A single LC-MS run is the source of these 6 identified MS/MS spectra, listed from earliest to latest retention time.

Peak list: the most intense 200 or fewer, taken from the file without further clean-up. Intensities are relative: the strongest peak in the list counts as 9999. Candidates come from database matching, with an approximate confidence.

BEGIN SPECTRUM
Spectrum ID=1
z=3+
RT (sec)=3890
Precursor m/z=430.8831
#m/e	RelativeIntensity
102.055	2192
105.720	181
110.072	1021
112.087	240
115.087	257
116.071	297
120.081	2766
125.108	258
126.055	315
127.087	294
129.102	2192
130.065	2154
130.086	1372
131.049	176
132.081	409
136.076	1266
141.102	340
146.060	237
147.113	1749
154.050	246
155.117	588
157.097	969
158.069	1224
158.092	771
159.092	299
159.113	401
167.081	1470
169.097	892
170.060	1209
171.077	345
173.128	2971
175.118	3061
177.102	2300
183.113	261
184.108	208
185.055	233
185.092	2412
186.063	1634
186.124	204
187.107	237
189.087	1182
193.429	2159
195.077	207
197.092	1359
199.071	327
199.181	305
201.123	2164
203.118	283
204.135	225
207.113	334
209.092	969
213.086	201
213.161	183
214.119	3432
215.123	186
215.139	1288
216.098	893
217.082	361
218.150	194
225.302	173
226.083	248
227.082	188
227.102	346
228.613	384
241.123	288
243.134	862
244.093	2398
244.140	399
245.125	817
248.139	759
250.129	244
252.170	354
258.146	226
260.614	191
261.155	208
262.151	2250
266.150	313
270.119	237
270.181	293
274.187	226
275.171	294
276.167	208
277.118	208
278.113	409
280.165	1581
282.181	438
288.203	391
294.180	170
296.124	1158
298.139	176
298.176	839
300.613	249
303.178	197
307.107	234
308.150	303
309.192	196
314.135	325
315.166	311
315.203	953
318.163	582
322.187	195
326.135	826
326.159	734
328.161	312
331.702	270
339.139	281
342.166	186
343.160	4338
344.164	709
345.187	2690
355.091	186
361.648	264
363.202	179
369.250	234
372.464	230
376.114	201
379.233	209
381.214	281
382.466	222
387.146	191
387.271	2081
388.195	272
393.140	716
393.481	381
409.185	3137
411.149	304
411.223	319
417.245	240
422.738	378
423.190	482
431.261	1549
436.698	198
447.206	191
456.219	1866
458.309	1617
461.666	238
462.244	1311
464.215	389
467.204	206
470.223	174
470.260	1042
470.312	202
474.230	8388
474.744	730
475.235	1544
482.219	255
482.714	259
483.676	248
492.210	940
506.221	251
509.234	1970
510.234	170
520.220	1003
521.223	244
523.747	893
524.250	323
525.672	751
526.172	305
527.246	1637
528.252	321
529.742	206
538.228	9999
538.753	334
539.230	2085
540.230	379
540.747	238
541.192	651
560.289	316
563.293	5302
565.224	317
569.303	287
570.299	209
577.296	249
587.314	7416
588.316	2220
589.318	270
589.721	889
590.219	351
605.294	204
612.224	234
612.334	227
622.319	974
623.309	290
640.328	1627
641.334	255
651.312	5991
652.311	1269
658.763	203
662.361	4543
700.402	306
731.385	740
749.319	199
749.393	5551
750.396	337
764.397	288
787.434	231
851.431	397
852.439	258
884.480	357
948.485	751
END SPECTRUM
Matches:
#1 VNEPSILEM[+15.9949]SR: 99%
Mods: oxidation on M9; Chemical formula: C53H91N15O20S; Explained intensity: 46%; Taxon: Homo sapiens; Neutral mass: 1289.627 Da
Interpreted peaks:
y1: 175.118
y2: 262.151
y3: 409.185
y4: 538.228
y5: 651.312
y5^2+: 326.159
y6: 764.397
y7: 851.431
y8: 948.485
y8^2+: 474.744
b2: 214.119
b3: 343.160
b5: 527.246
b6: 640.328
y1-17: 158.092
y2-18: 244.140
y2-17: 245.125
y3-64: 345.187
y4-64: 474.230
y4-18: 520.220
y4-18^2+: 260.614
y5-64: 587.314
y6-64: 700.402
y7-64: 787.434
y8-64: 884.480
b2-17: 197.092
b3-17: 326.135
b4-17: 423.190
b5-18: 509.234
b6-18: 622.319
b6-17: 623.309
a2: 186.124
a3: 315.166
a6: 612.334
internal PSI-18: 280.165
internal EPS-18: 296.124
internal PSI: 298.176
internal EPS: 314.135
E immonium: 102.055
R-17 immonium: 112.087
b2 isotope: 215.123
b3 isotope: 344.164
y4-64 isotope: 475.235
b5-18 isotope: 510.234
y4-18 isotope: 521.223
b5 isotope: 528.252
y4 isotope: 539.230
y4 2nd isotope: 540.230
y5-64 isotope: 588.316
y5-64 2nd isotope: 589.318
b6 isotope: 641.334
y5 isotope: 652.311
y7 isotope: 852.439

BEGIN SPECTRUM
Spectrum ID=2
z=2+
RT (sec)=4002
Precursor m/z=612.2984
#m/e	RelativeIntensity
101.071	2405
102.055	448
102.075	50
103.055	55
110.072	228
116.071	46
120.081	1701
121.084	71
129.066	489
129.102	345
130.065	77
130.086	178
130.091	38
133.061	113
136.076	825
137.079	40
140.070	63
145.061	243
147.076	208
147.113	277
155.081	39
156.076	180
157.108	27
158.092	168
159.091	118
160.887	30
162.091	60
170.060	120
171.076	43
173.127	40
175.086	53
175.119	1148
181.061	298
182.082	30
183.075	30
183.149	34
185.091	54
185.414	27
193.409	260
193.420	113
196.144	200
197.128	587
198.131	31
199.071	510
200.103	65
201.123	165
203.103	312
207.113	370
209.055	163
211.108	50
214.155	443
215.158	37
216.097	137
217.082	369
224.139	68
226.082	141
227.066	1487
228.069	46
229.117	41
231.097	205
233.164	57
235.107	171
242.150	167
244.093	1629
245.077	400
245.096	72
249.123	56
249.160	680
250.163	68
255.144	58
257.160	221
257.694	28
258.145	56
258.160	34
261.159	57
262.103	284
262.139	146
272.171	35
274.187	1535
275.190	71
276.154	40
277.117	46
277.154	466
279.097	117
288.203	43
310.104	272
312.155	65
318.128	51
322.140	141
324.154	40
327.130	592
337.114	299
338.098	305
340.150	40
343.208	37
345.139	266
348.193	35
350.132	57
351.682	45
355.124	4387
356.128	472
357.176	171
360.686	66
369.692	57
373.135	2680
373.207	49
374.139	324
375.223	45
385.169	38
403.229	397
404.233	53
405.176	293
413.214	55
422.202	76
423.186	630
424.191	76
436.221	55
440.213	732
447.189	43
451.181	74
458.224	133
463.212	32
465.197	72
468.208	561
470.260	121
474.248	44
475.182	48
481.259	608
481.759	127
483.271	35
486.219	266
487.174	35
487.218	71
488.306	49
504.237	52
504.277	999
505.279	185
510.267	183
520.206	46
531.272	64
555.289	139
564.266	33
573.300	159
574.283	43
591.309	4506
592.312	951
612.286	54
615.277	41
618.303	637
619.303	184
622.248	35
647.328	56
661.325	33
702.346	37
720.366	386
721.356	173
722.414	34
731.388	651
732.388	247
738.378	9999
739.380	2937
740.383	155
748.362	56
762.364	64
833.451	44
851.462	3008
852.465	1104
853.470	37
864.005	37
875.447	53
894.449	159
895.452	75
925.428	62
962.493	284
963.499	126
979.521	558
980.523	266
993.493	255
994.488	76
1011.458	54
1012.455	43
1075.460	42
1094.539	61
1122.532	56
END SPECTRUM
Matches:
#1 EDQIFSTEVR: 99%
Mods: none; Chemical formula: C52H82N14O20; Explained intensity: 75%; Taxon: Homo sapiens; Neutral mass: 1222.582 Da
Interpreted peaks:
y1: 175.119
y2: 274.187
y3: 403.229
y4: 504.277
y5: 591.309
y6: 738.378
y6^2+: 369.692
y7: 851.462
y8: 979.521
y9: 1094.539
b2: 245.077
b3: 373.135
b4: 486.219
y1-18: 157.108
y1-17: 158.092
y2-17: 257.160
y5-18: 573.300
y5-17: 574.283
y6-18: 720.366
y6-17: 721.356
y6-18^2+: 360.686
y7-18: 833.451
y8-17: 962.493
y8-18^2+: 481.259
b2-18: 227.066
b3-18: 355.124
b4-18: 468.208
b5-18: 615.277
a1: 102.055
a2: 217.082
a3: 345.139
a4: 458.224
internal EV-28: 201.123
internal TE-28: 203.103
internal FS-28: 207.113
internal EV-18: 211.108
internal QI-28: 214.155
internal DQ-28: 216.097
internal EV: 229.117
internal TE: 231.097
internal IF-28: 233.164
internal FS: 235.107
internal QI: 242.150
internal DQ: 244.093
internal IF: 261.159
internal STE: 318.128
internal IFS: 348.193
internal DQI: 357.176
internal FSTE: 465.197
Q immonium: 101.071
F immonium: 120.081
Q immonium isotope: 102.075
F immonium isotope: 121.084
internal QI-28 isotope: 215.158
b2-18 isotope: 228.069
internal DQ isotope: 245.096
y2 isotope: 275.190
b3-18 isotope: 356.128
b3 isotope: 374.139
y3 isotope: 404.233
y8-18^2+ isotope: 481.759
b4 isotope: 487.218
y4 isotope: 505.279
y5 isotope: 592.312
y6 isotope: 739.380
y6 2nd isotope: 740.383
y7 isotope: 852.465
y7 2nd isotope: 853.470
y8-17 isotope: 963.499
y8 isotope: 980.523

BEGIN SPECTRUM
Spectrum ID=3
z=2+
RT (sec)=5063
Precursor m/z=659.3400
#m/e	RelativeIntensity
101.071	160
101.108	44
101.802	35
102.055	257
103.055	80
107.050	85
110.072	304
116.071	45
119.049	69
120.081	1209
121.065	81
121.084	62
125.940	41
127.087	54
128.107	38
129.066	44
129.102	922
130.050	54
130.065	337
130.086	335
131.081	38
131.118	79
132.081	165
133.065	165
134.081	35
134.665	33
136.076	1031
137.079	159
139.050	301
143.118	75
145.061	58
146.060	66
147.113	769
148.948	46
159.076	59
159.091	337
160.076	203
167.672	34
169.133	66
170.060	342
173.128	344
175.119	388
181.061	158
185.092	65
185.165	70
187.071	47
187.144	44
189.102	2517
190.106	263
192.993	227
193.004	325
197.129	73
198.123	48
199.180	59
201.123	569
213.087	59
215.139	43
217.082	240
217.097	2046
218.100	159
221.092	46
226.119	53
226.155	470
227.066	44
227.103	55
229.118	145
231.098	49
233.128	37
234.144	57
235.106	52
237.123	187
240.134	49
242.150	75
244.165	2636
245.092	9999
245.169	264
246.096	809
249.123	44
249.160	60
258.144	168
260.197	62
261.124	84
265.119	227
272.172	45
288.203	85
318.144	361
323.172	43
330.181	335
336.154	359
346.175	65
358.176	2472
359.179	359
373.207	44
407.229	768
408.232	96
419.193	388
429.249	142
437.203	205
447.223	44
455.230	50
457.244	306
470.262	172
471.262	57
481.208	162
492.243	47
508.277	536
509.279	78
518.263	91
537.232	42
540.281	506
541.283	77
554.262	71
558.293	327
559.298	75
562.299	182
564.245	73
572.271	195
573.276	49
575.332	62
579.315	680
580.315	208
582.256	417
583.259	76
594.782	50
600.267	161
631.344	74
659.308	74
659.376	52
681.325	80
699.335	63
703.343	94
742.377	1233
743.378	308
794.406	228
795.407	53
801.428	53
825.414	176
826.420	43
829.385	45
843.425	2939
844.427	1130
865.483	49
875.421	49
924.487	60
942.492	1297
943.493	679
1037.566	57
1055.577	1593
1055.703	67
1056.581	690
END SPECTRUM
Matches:
#1 [+42.0106]-YGLVTYATYPK: 99%
Mods: acetylation on the N-terminus; Chemical formula: C64H92N12O18; Explained intensity: 67%; Taxon: Homo sapiens; Neutral mass: 1316.665 Da
Interpreted peaks:
y1: 147.113
y2: 244.165
y3: 407.229
y4: 508.277
y5: 579.315
y6: 742.377
y7: 843.425
y8: 942.492
y9: 1055.577
y1-18: 129.102
y1-17: 130.086
y2-18: 226.155
y7-18: 825.414
y8-18: 924.487
y9-18: 1037.566
b2-18: 245.092
b3-18: 358.176
b4-18: 457.244
b5-18: 558.293
a2: 235.106
internal VT-28: 173.128
internal VT: 201.123
internal YP-28: 233.128
internal TY-28: 237.123
internal YP: 261.124
internal TY: 265.119
internal TYA-18: 318.144
internal TYA: 336.154
internal TYAT: 437.203
K immonium: 101.108
Y immonium: 136.076
Y immonium isotope: 137.079
y2 isotope: 245.169
b2-18 isotope: 246.096
b3-18 isotope: 359.179
y3 isotope: 408.232
y4 isotope: 509.279
b5-18 isotope: 559.298
y5 isotope: 580.315
y6 isotope: 743.378
y7-18 isotope: 826.420
y7 isotope: 844.427
y8 isotope: 943.493
y9 isotope: 1056.581

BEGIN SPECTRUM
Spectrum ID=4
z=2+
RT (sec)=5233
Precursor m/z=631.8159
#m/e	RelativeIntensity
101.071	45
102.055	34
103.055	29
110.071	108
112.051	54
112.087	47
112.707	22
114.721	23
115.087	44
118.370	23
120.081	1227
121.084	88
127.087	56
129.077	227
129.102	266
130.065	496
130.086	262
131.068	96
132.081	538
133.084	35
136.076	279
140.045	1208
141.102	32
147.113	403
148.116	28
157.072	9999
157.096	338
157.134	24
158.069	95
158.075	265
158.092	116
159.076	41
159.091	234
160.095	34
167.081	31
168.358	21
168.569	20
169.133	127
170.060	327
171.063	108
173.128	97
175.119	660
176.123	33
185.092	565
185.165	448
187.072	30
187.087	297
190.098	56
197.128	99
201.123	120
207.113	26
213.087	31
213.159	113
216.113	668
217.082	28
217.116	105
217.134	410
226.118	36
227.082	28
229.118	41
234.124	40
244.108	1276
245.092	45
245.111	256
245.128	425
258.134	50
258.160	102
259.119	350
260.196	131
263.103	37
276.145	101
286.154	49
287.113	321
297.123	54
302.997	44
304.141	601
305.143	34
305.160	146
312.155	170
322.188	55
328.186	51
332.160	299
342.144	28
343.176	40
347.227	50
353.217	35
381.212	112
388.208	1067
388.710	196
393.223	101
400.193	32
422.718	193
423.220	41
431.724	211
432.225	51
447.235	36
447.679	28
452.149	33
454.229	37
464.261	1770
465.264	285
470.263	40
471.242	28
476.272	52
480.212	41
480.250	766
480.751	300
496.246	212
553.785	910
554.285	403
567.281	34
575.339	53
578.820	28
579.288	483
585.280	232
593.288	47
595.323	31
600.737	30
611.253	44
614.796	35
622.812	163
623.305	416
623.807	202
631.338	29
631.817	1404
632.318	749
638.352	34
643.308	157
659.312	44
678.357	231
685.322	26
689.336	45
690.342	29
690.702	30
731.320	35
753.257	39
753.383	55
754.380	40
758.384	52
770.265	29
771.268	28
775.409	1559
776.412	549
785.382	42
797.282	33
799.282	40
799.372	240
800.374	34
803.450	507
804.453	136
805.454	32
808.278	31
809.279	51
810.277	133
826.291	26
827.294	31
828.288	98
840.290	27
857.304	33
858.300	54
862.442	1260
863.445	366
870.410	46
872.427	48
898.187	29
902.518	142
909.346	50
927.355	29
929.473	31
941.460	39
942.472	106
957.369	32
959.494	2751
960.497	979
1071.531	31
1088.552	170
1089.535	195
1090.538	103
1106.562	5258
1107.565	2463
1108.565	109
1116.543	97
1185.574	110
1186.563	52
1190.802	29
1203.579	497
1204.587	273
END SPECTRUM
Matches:
#1 [+42.0106]-NFPSPVDAAFR: 90%
Mods: acetylation on the N-terminus; Chemical formula: C58H83N15O17; Explained intensity: 50%; Taxon: Homo sapiens; Neutral mass: 1261.617 Da
Interpreted peaks:
y1: 175.119
y2: 322.188
y3: 393.223
y4: 464.261
y5: 579.288
y6: 678.357
y7: 775.409
y7^2+: 388.208
y8: 862.442
y8^2+: 431.724
y9: 959.494
y9^2+: 480.250
y10: 1106.562
y10^2+: 553.785
y1-17: 158.092
y2-17: 305.160
y4-17: 447.235
y7-17: 758.384
y8-18^2+: 422.718
y9-17: 942.472
y9-18^2+: 471.242
y10-18: 1088.552
y10-17: 1089.535
p-18^2+: 622.812
internal PS-28: 157.096
internal DA-28: 159.076
internal PS-18: 167.081
internal PV-28: 169.133
internal PS: 185.092
internal DA: 187.072
internal PV: 197.128
internal FP-28: 217.134
internal FP: 245.128
internal PVD: 312.155
internal FPS: 332.160
internal PSPV: 381.212
internal PVDAA: 454.229
internal PSPVDA: 567.281
R-17 immonium: 112.087
F immonium: 120.081
F immonium isotope: 121.084
y1 isotope: 176.123
y7^2+ isotope: 388.710
y8-18^2+ isotope: 423.220
y8^2+ isotope: 432.225
y4 isotope: 465.264
y9^2+ isotope: 480.751
y10^2+ isotope: 554.285
y7 isotope: 776.412
y8 isotope: 863.445
y9 isotope: 960.497
y10-17 isotope: 1090.538
y10 isotope: 1107.565
y10 2nd isotope: 1108.565

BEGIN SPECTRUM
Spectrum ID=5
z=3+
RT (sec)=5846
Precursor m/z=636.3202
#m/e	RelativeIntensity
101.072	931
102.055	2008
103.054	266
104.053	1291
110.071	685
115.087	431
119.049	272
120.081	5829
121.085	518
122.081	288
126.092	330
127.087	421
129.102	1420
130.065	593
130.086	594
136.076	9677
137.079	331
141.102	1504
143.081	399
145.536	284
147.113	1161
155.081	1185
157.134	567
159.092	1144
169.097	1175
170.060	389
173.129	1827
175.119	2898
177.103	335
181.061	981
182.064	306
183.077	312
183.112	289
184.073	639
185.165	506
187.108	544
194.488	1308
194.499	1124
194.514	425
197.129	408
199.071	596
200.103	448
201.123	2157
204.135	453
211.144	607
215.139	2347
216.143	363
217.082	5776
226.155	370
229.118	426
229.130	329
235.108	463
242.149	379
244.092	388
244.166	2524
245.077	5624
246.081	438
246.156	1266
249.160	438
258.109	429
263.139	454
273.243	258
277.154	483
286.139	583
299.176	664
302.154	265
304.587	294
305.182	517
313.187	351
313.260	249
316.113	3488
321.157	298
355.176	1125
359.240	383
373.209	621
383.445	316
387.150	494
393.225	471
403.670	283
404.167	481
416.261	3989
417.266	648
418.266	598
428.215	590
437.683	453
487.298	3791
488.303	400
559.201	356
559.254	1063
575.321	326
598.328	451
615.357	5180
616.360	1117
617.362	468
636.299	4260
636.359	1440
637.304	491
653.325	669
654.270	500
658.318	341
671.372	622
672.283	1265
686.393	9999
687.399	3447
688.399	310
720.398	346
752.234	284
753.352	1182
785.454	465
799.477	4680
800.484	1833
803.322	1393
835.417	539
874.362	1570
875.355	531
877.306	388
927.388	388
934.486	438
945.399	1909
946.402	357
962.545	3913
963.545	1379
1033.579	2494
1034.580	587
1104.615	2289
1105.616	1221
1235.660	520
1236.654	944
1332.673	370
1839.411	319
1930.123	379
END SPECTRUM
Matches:
#1 DEAAN[+0.9840]GLMAAYLAQAGLAR: 90%
Mods: deamidation on N5; Chemical formula: C81H131N23O28S; Explained intensity: 61%; Taxon: Homo sapiens; Neutral mass: 1905.939 Da
Interpreted peaks:
y1: 175.119
y2: 246.156
y3: 359.240
y4: 416.261
y5: 487.298
y6: 615.357
y7: 686.393
y8: 799.477
y9: 962.545
y10: 1033.579
y11: 1104.615
y12: 1235.660
b2: 245.077
b3: 316.113
b4: 387.150
b6: 559.201
b7: 672.283
b8: 803.322
b9: 874.362
b10: 945.399
y2-17: 229.130
y6-17: 598.328
b7-18: 654.270
b10-18: 927.388
a2: 217.082
internal AA-28: 115.087
internal AA: 143.081
internal AQ: 200.103
internal AY: 235.108
internal AGL: 242.149
internal AN[+0.9840]G: 244.092
internal YL-28: 249.160
internal AAN[+0.9840]: 258.109
internal YL: 277.154
internal N[+0.9840]GL: 286.139
internal GLM: 302.154
internal LAQ: 313.187
Q immonium: 101.072
E immonium: 102.055
M immonium: 104.053
Y immonium: 136.076
Y immonium isotope: 137.079
b2 isotope: 246.081
y4 isotope: 417.266
y5 isotope: 488.303
y6 isotope: 616.360
y6 2nd isotope: 617.362
y7 isotope: 687.399
y7 2nd isotope: 688.399
y8 isotope: 800.484
b10 isotope: 946.402
y9 isotope: 963.545
y10 isotope: 1034.580
y11 isotope: 1105.616

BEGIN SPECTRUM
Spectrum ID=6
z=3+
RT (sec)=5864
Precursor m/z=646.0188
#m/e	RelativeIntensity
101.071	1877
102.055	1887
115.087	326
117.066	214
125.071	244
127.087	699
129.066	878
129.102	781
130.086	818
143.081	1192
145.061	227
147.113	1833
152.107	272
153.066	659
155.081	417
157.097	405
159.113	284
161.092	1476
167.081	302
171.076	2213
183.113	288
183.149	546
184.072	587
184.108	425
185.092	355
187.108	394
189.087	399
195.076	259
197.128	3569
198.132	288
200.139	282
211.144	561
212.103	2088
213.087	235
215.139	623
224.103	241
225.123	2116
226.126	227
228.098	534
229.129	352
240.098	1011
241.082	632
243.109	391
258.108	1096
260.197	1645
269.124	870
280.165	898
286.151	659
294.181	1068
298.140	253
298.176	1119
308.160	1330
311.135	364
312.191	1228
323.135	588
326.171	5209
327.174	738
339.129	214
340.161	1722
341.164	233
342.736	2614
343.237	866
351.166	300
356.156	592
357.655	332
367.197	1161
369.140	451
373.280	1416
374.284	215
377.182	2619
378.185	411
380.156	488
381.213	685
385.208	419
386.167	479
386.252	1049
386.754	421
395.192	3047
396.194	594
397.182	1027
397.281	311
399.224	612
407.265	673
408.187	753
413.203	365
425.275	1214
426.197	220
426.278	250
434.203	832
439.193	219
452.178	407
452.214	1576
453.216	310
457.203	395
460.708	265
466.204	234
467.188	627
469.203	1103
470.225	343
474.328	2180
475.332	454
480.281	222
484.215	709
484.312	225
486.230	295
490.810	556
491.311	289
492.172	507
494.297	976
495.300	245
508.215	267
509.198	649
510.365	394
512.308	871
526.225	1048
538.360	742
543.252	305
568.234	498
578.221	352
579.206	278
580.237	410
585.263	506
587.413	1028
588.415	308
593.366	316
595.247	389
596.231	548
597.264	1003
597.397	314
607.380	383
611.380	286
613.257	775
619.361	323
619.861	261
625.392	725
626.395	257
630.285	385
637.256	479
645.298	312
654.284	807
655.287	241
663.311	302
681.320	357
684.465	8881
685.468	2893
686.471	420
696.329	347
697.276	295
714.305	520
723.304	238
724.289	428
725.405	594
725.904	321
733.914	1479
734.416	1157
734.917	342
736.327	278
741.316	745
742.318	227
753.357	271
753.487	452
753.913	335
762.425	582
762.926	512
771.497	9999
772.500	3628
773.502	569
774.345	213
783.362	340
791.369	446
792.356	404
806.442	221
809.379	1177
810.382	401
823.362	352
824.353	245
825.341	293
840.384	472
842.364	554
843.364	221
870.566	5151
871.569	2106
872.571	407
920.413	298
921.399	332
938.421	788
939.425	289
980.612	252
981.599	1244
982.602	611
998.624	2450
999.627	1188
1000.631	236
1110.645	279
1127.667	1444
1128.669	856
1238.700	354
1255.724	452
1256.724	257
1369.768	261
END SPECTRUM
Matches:
#1 [-17.0265]-QLTSGPNQEQVSPLTLLK: 99%
Mods: cyclisation to pyroglutamate on the N-terminus; Chemical formula: C85H142N22O29; Explained intensity: 74%; Taxon: Homo sapiens; Neutral mass: 1935.035 Da
Interpreted peaks:
y1: 147.113
y2: 260.197
y3: 373.280
y4: 474.328
y5: 587.413
y6: 684.465
y6^2+: 342.736
y7: 771.497
y7^2+: 386.252
y8: 870.566
y9: 998.624
y10: 1127.667
y11: 1255.724
y12: 1369.768
y13^2+: 733.914
y14^2+: 762.425
b2: 225.123
b3: 326.171
b4: 413.203
b5: 470.225
b7: 681.320
b8: 809.379
b9: 938.421
y1-18: 129.102
y1-17: 130.086
y7-18: 753.487
y9-18: 980.612
y9-17: 981.599
y9-18^2+: 490.810
y10-17: 1110.645
y11-17: 1238.700
y11-18^2+: 619.361
y13-17^2+: 725.405
y14-17^2+: 753.913
b3-18: 308.160
b4-18: 395.192
b5-18: 452.214
b7-18: 663.311
b8-18: 791.369
b8-17: 792.356
b9-18: 920.413
b9-17: 921.399
a2: 197.128
a3: 298.176
a4: 385.208
internal SG-28: 117.066
internal GP-28: 127.087
internal SG: 145.061
internal GP: 155.081
internal SP-28: 157.097
internal VS-28: 159.113
internal TS-28: 161.092
internal SP-18: 167.081
internal TS-18: 171.076
internal PL-28: 183.149
internal PN-28: 184.108
internal SP: 185.092
internal VS: 187.108
internal TS: 189.087
internal PL: 211.144
internal PN: 212.103
internal LT: 215.139
internal QE-18: 240.098
internal NQ: 243.109
internal QE: 258.108
internal GPN: 269.124
internal PLT-18: 294.181
internal PLT: 312.191
internal PNQ: 340.161
internal SGPN: 356.156
internal QEQ: 386.167
internal GPNQ: 397.182
internal SPLT: 399.224
internal PLTL: 425.275
internal PNQE: 469.203
internal PLTLL: 538.360
internal PNQEQ: 597.264
internal PNQEQV: 696.329
Q immonium: 101.071
E immonium: 102.055
a2 isotope: 198.132
b2 isotope: 226.126
b3 isotope: 327.174
internal PNQ isotope: 341.164
y6^2+ isotope: 343.237
y3 isotope: 374.284
y7^2+ isotope: 386.754
b4-18 isotope: 396.194
internal PLTL isotope: 426.278
b5-18 isotope: 453.216
y4 isotope: 475.332
y9-18^2+ isotope: 491.311
y5 isotope: 588.415
y11-18^2+ isotope: 619.861
y6 isotope: 685.468
y6 2nd isotope: 686.471
y13-17^2+ isotope: 725.904
y13^2+ isotope: 734.416
y13^2+ 2nd isotope: 734.917
y14^2+ isotope: 762.926
y7 isotope: 772.500
y7 2nd isotope: 773.502
b8 isotope: 810.382
y8 isotope: 871.569
y8 2nd isotope: 872.571
b9 isotope: 939.425
y9-17 isotope: 982.602
y9 isotope: 999.627
y9 2nd isotope: 1000.631
y10 isotope: 1128.669
y11 isotope: 1256.724

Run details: The sample material stems from Homo sapiens. The sample: extract: depleted plasma, basic reversed-phase peptide fraction; fraction: 3. Enzymatic digestion was performed using trypsin. The peptide ions were fragmented by HCD.